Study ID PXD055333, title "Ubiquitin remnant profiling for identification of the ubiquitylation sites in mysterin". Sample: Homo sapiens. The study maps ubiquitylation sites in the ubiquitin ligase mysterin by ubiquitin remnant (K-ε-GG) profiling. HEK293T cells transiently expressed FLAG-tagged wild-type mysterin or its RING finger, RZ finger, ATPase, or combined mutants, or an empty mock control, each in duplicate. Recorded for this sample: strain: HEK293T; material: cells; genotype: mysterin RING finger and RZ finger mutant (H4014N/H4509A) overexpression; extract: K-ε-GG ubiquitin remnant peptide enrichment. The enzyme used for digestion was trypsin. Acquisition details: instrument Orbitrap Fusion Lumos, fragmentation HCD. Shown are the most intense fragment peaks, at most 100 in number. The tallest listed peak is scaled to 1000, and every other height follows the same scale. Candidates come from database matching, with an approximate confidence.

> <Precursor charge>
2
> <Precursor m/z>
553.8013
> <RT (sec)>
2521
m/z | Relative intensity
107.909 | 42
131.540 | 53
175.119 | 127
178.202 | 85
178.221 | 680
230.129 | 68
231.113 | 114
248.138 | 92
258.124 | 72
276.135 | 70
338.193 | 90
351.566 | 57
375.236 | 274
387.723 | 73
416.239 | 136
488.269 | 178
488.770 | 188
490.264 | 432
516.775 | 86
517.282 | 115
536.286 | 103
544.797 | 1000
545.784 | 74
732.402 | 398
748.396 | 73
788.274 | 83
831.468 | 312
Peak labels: y1 175.119 | y3 375.236 | y4 490.264 | y5 732.402 | y6 831.468 | y6²⁺ 416.239 | b2 276.135 | b2-H2O 258.124 | a2 248.138 | p-H2O²⁺ 544.797
Sequence: QFVK[GG]DSIR, very high, 99%
Modifications: a diglycine remnant of ubiquitin on K4; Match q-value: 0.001; Species: Homo sapiens; Neutral mass: 1105.588 Da; Residues whose order the peaks leave open: Q1-F2, S6-I7